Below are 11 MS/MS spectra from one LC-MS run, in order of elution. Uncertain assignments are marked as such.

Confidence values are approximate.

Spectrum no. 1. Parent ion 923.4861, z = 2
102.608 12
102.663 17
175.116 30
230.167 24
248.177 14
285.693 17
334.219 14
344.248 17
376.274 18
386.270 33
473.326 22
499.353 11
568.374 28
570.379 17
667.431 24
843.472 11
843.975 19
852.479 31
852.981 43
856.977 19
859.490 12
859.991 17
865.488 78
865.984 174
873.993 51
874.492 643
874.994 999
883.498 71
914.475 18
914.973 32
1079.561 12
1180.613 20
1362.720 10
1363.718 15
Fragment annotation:
175.116: y(1)
1079.561: y(10)
1180.613: y(11)
386.270: b(1)
499.353: b(2)
1362.720: y(13)-H3PO4
568.374: b(3)-H3PO4
874.492: parent-H3PO4++
914.475: parent-H2O++
914.973: parent-NH3++
230.167: whole tag
874.994: parent-H3PO4++ iso1
1363.718: y(13)-H3PO4 iso1
Proposed peptide: [+229.1629]-RLS[+79.9663]TTSLTSSQSLR
Match confidence: 0.90
Runners-up: none
Chemical formula: C70[13C]4H134N22[15N]O29P
Bonds covered: 5 of 13
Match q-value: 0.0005

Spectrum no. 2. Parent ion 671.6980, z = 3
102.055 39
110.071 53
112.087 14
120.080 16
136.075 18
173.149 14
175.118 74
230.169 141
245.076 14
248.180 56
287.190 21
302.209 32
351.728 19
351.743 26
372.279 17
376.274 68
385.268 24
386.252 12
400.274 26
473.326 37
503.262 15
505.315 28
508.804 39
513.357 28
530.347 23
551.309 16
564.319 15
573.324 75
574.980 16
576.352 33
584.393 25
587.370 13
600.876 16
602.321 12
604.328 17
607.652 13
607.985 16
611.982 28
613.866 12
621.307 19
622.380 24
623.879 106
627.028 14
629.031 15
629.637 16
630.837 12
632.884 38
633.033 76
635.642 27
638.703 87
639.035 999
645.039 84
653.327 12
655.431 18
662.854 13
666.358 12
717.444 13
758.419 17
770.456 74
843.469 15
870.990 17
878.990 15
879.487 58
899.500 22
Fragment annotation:
175.118: y(1)
302.209: y(3)++
351.743: y(4)++
287.190: b(1)
400.274: b(2)
513.357: b(3)
584.393: b(4)
655.431: b(5)
770.456: b(6)
899.500: b(7)
386.252: y(5)-H3PO4++
508.804: y(8)-H3PO4++
573.324: y(9)-H3PO4++
630.837: y(10)-H3PO4++
666.358: y(11)-H3PO4++
758.419: y(13)-H3PO4++
870.990: b(14)-H3PO4++
372.279: a(2)
639.035: parent-H3PO4+++
245.076: internal DE
102.055: imm E
112.087: imm R-NH3
230.169: whole tag
Proposed peptide: [+229.1629]-GILAADESTGS[+79.9663]VAK[+229.1629]R
Match confidence: 0.65
Runners-up: [+229.1629]-GILAADES[+79.9663]TGSVAK[+229.1629]R, 0.25; [+229.1629]-GILAADEST[+79.9663]GSVAK[+229.1629]R, 0.10
Positional isomers that this scan does not fully resolve.

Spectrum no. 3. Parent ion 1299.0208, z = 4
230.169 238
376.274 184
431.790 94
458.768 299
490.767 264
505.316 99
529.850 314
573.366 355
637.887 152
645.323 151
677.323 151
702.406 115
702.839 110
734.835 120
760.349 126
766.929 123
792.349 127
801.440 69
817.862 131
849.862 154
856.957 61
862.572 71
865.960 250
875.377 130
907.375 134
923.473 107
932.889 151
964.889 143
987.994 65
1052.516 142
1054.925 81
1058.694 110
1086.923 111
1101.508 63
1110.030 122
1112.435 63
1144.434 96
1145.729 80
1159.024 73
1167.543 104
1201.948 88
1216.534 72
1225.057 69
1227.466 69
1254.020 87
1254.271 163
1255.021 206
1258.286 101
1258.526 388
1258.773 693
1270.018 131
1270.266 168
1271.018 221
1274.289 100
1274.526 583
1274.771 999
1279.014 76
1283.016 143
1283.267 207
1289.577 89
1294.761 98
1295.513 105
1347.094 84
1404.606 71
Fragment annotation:
376.274: y(1)
505.316: y(2)
862.572: y(3)
431.790: y(3)++
1058.694: y(5)
529.850: y(5)++
1145.729: y(6)
573.366: y(6)++
1274.771: y(7)
637.887: y(7)++
702.406: y(8)++
766.929: y(9)++
1101.508: y(14)++
1159.024: y(15)++
1216.534: y(16)++
490.767: b(4)++
677.323: b(7)++
734.835: b(8)++
792.349: b(9)++
849.862: b(10)++
907.375: b(11)++
964.889: b(12)++
1086.923: b(14)++
1144.434: b(15)++
1201.948: b(16)++
801.440: y(10)-H3PO4++
865.960: y(11)-H3PO4++
923.473: y(12)-H3PO4++
987.994: y(13)-H3PO4++
1052.516: y(14)-H3PO4++
1110.030: y(15)-H3PO4++
1167.543: y(16)-H3PO4++
1225.057: y(17)-H3PO4++
1289.577: y(18)-H3PO4++
1347.094: y(19)-H3PO4++
1404.606: y(20)-H3PO4++
1274.526: parent-H3PO4++++
1283.016: parent-CH4SO++++
1294.761: parent-NH3++++
230.169: whole tag
1283.267: parent-CH4SO++++ iso1
Proposed peptide: [+229.1629]-M[+15.9949]K[+229.1629]MDEEDDDDDDEDDDDEDDDEEDES[+79.9663]EEESPVK[+229.1629]EK[+229.1629]
Match confidence: 0.70
Runners-up: [+229.1629]-MK[+229.1629]M[+15.9949]DEEDDDDDDEDDDDEDDDEEDES[+79.9663]EEESPVK[+229.1629]EK[+229.1629], 0.30
Positional isomers that this scan does not fully resolve.

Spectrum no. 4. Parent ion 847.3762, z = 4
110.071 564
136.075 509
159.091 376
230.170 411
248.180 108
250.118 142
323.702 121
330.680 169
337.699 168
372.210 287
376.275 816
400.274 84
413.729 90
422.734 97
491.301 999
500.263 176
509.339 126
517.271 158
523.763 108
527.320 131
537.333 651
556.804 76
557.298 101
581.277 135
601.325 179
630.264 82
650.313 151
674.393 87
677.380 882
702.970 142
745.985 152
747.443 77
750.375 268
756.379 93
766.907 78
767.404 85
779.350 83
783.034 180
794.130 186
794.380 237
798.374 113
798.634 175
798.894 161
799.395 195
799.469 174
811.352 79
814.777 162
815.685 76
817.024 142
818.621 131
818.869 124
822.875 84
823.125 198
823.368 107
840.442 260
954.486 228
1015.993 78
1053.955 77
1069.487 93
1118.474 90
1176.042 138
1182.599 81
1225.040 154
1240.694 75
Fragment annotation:
376.275: y(1)
491.301: y(2)
677.380: y(3)
840.442: y(4)
954.486: y(5)
1182.599: y(7)
815.685: y(18)+++
400.274: b(2)
537.333: b(3)
674.393: b(4)
337.699: b(4)++
630.264: b(9)++
330.680: y(3)-NH3++
372.210: b(5)-H3PO4++
422.734: b(6)-H3PO4++
523.763: b(8)-H3PO4++
581.277: b(9)-H3PO4++
1053.955: b(17)-H3PO4++
1118.474: b(18)-H3PO4++
1225.040: b(20)-H3PO4++
509.339: a(3)
822.875: parent-H3PO4++++
110.071: imm H
136.075: imm Y
159.091: imm W
230.170: whole tag
823.125: parent-H3PO4++++ iso1
823.368: parent-H3PO4++++ iso2
Proposed peptide: [+229.1629]-IGHHS[+79.9663]TSDDSS[+79.9663]AYRSVDEVNYWDK[+229.1629]
Match confidence: 0.30
Runners-up: [+229.1629]-IGHHS[+79.9663]TSDDSSAYRS[+79.9663]VDEVNYWDK[+229.1629], 0.30; [+229.1629]-IGHHS[+79.9663]TSDDS[+79.9663]SAYRSVDEVNYWDK[+229.1629], 0.25; [+229.1629]-IGHHS[+79.9663]TSDDSSAY[+79.9663]RSVDEVNYWDK[+229.1629], 0.05
Positional isomers that this scan does not fully resolve.

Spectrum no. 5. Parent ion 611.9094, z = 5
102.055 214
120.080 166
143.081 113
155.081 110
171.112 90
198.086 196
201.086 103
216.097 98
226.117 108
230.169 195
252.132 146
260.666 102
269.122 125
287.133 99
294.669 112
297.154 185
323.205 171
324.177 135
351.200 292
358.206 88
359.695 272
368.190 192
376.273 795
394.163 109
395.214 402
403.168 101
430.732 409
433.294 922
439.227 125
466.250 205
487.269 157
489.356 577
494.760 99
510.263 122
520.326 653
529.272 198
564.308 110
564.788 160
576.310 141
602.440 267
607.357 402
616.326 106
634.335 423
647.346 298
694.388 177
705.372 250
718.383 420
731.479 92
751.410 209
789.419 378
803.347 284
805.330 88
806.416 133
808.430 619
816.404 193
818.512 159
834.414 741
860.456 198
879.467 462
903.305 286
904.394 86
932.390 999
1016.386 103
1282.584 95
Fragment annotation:
376.273: y(1)
433.294: y(2)
520.326: y(3)
260.666: y(3)++
607.357: y(4)
694.388: y(5)
751.410: y(6)
808.430: y(7)
879.467: y(8)
803.347: b(5)
932.390: b(6)
1282.584: b(10)
487.269: b(3)-H3PO4
634.335: b(4)-H3PO4
705.372: b(5)-H3PO4
834.414: b(6)-H3PO4
904.394: a(6)
143.081: internal AA
155.081: internal PG
171.112: internal AV
198.086: internal AGS-H2O
201.086: internal AE
216.097: internal AGS
226.117: internal PGA
252.132: internal PPG
287.133: internal AAGS
297.154: internal PGAA
351.200: internal PPGV
368.190: internal PGAAA
439.227: internal PGAAAA
102.055: imm E
120.080: imm F
230.169: whole tag
Proposed peptide: [+229.1629]-TSS[+79.9663]FAEPPGVPGAAAAAAGSAVAGGSSSGK[+229.1629]
Match confidence: 0.40
Runners-up: [+229.1629]-TS[+79.9663]SFAEPPGVPGAAAAAAGSAVAGGSSSGK[+229.1629], 0.40; [+229.1629]-T[+79.9663]SSFAEPPGVPGAAAAAAGSAVAGGSSSGK[+229.1629], 0.10
Positional isomers that this scan does not fully resolve.

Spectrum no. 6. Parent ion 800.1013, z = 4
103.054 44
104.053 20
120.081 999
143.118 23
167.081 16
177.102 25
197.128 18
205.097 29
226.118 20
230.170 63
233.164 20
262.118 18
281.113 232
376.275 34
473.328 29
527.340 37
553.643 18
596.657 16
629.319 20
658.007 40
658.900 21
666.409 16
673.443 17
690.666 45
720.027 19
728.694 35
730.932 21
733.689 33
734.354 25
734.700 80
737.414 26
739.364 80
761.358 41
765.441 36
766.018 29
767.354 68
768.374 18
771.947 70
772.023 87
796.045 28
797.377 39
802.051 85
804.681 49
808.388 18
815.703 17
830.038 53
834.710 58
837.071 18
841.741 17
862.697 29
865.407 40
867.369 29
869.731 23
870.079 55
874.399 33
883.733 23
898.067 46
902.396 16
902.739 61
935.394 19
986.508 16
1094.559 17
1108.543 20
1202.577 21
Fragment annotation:
281.113: y(2)
666.409: b(5)++
730.932: b(6)++
629.319: b(9)+++
804.681: b(13)+++
867.369: b(15)+++
935.394: b(17)+++
765.441: b(7)-H3PO4++
177.102: internal GF-CO
205.097: internal GF
262.118: internal GFG
104.053: imm M
120.081: imm F
230.170: whole tag
Proposed peptide: [+229.1629]-EEK[+229.1629]K[+229.1629]EES[+79.9663]EES[+79.9663]DEDMGFGLFD
Match confidence: 0.90
Runners-up: none
Chemical formula: C122[13C]12H206N25[15N]3O55P2S
Bonds covered: 7 of 19
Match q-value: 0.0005

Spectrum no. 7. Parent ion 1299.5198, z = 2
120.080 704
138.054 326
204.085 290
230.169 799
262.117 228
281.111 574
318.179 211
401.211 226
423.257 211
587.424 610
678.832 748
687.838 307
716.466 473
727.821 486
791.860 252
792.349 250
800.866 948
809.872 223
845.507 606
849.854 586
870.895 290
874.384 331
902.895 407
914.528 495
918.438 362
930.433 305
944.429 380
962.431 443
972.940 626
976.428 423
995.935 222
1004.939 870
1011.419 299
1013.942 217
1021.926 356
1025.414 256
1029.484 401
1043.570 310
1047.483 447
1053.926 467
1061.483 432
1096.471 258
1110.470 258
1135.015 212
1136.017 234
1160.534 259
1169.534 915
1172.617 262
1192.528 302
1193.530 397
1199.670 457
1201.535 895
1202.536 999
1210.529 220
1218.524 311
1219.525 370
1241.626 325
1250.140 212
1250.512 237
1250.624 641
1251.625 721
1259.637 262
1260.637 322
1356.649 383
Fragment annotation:
281.111: y(2)
587.424: b(1)
716.466: b(2)
845.507: b(3)
914.528: b(4)-H3PO4
1043.570: b(5)-H3PO4
1172.617: b(6)-H3PO4
727.821: b(8)-H3PO4++
792.349: b(9)-H3PO4++
849.854: b(10)-H3PO4++
1025.414: b(13)-H3PO4++
1053.926: b(14)-H3PO4++
1110.470: b(15)-H3PO4++
1250.512: parent-H3PO4++
262.117: internal GFG
318.179: internal FGL
120.080: imm F
230.169: whole tag
Proposed peptide: [+229.1629]-K[+229.1629]EES[+79.9663]EES[+79.9663]DEDM[+15.9949]GFGLFD
Match confidence: 0.99
Runners-up: none
Chemical formula: C98[13C]8H160N20[15N]2O47P2S
Bonds covered: 4 of 16
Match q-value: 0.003

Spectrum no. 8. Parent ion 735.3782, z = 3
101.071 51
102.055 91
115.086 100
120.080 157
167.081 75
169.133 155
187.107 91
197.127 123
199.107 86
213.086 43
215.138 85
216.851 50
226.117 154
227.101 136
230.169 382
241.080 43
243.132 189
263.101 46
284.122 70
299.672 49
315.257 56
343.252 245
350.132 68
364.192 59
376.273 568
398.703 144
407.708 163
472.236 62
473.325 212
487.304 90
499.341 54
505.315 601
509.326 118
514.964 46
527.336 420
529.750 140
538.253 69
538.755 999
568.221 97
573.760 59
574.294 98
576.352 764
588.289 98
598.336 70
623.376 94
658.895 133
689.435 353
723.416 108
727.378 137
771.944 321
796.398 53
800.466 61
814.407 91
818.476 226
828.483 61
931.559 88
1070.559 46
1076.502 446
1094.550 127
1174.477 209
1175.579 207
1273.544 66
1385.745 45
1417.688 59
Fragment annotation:
376.273: y(1)
505.315: y(2)
576.352: y(3)
689.435: y(4)
818.476: y(5)
931.559: y(6)
1174.477: b(7)
1273.544: b(8)
487.304: y(2)-H2O
800.466: y(5)-H2O
241.080: b(2)-H3PO4
598.336: b(3)-H3PO4
299.672: b(3)-H3PO4++
727.378: b(4)-H3PO4
364.192: b(4)-H3PO4++
814.407: b(5)-H3PO4
407.708: b(5)-H3PO4++
1076.502: b(7)-H3PO4
538.755: b(7)-H3PO4++
1175.579: b(8)-H3PO4
588.289: b(8)-H3PO4++
1417.688: b(10)-H3PO4
215.138: internal LE-CO
243.132: internal LE
263.101: internal FD
350.132: internal SFD
102.055: imm E
120.080: imm F
230.169: whole tag
Proposed peptide: [+42.0106]-S[+79.9663]EK[+229.1629]ESFDVLELAEK[+229.1629]
Match confidence: 0.99
Runners-up: none
Chemical formula: C89[13C]8H157N18[15N]2O35P
Bonds covered: 7 of 13
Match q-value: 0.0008

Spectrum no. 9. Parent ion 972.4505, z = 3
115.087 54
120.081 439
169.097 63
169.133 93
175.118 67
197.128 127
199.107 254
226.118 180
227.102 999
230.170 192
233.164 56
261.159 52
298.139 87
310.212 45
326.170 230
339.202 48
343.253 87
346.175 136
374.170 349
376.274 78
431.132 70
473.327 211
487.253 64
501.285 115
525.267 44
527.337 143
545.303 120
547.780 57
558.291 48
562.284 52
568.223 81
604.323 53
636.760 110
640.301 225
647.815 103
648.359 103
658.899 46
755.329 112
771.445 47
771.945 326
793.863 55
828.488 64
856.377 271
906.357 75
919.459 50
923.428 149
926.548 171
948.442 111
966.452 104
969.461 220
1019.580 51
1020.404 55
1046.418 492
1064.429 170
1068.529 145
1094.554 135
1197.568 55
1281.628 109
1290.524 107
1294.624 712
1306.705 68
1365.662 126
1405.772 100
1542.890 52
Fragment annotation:
175.118: y(1)
640.301: y(5)
755.329: y(6)
856.377: y(7)
969.461: y(8)
1068.529: y(9)
1197.568: y(10)
1294.624: y(11)
647.815: y(11)++
1365.662: y(12)
906.357: b(5)
1064.429: b(7)
1290.524: b(9)
501.285: b(3)-H3PO4
648.359: b(4)-H3PO4
1046.418: b(7)-H2O
966.452: parent-H2O+++
298.139: internal APE
326.170: internal PEV
374.170: internal PEF
487.253: internal PEFL
558.291: internal PEFLA
120.081: imm F
230.170: whole tag
Proposed peptide: [+229.1629]-TS[+79.9663]TFC[+57.0215]GTPEFLAPEVLTDSNYTR
Match confidence: 0.55
Runners-up: [+229.1629]-TST[+79.9663]FC[+57.0215]GTPEFLAPEVLTDSNYTR, 0.30; [+229.1629]-T[+79.9663]STFC[+57.0215]GTPEFLAPEVLTDSNYTR, 0.10
Positional isomers that this scan does not fully resolve.

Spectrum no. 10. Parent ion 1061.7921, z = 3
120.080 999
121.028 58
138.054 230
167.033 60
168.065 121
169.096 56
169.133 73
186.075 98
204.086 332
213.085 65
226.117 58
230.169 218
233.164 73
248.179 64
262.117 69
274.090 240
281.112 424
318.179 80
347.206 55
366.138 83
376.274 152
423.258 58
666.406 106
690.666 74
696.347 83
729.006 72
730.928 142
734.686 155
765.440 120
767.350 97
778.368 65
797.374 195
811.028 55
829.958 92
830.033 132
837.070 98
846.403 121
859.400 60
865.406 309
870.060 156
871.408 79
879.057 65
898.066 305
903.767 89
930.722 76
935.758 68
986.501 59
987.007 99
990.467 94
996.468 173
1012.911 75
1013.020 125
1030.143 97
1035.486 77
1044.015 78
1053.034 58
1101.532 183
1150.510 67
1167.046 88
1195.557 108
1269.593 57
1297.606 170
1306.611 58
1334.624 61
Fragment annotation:
281.112: y(2)
423.258: b(3)++
666.406: b(5)++
730.928: b(6)++
765.440: b(7)-H3PO4++
829.958: b(8)-H3PO4++
1035.486: b(11)-H3PO4++
1150.510: b(13)-H3PO4++
262.117: internal GFG
318.179: internal FGL
120.080: imm F
230.169: whole tag
Proposed peptide: [+229.1629]-EEK[+229.1629]K[+229.1629]EES[+79.9663]EES[+79.9663]DDDMGFGLFD
Match confidence: 0.90
Runners-up: none
Chemical formula: C121[13C]12H204N25[15N]3O55P2S
Bonds covered: 4 of 19
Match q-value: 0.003

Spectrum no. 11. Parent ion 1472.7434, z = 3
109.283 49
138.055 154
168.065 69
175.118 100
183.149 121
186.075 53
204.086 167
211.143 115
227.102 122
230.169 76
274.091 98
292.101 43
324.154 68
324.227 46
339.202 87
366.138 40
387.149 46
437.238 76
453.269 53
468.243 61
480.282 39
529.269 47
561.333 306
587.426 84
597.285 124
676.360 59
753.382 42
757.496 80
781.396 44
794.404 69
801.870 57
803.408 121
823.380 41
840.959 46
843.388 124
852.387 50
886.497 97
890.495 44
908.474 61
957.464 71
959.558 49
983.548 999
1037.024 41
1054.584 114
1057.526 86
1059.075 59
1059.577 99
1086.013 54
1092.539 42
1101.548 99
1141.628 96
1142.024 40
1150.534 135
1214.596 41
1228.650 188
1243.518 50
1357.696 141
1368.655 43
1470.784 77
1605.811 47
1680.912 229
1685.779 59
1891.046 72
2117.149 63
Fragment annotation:
175.118: y(1)
561.333: y(5)
676.360: y(6)
886.497: y(8)
983.548: y(9)
1054.584: y(10)
1141.628: y(11)
1228.650: y(12)
1357.696: y(13)
1470.784: y(14)
1680.912: y(16)
840.959: y(16)++
1891.046: y(18)
2117.149: y(20)
1059.075: y(20)++
587.426: b(1)
1057.526: b(5)
529.269: b(5)++
801.870: b(10)++
957.464: b(13)++
1086.013: b(15)++
1150.534: b(16)++
1368.655: b(20)++
757.496: b(3)-H3PO4
959.558: b(5)-H3PO4
480.282: b(5)-H3PO4++
1605.811: b(11)-H3PO4
1685.779: b(11)-H2O
803.408: b(11)-H3PO4++
843.388: b(11)-H2O++
908.474: b(13)-H3PO4++
1037.024: b(15)-H3PO4++
1101.548: b(16)-H3PO4++
1142.024: b(16)-NH3++
1214.596: b(18)-H3PO4++
183.149: internal PI-CO
211.143: internal PI
227.102: internal EP
324.154: internal PEP
324.227: internal LPL
339.202: internal PIQ
387.149: internal QEE
437.238: internal PEPL
453.269: internal PLLE
468.243: internal PIQE
597.285: internal PIQEE
230.169: whole tag
1059.577: y(20)++ iso1
Proposed peptide: [+229.1629]-K[+229.1629]TS[+79.9663]SDSENTNTPIQEEPEPLPLLESSAPPLDSSVLR
Match confidence: 0.70
Runners-up: [+229.1629]-K[+229.1629]T[+79.9663]SSDSENTNTPIQEEPEPLPLLESSAPPLDSSVLR, 0.15; [+229.1629]-K[+229.1629]TSS[+79.9663]DSENTNTPIQEEPEPLPLLESSAPPLDSSVLR, 0.10
Positional isomers that this scan does not fully resolve.

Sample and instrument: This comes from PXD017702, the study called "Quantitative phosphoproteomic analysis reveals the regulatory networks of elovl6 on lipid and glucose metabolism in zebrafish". Organism: Danio rerio. Recorded for this sample: material: liver; extract: IMAC phosphopeptide enrichment; tmt mix: wild type and elovl6 knockout livers. For digestion, trypsin was used. Fragment spectra were generated by HCD and measured on Q Exactive Plus.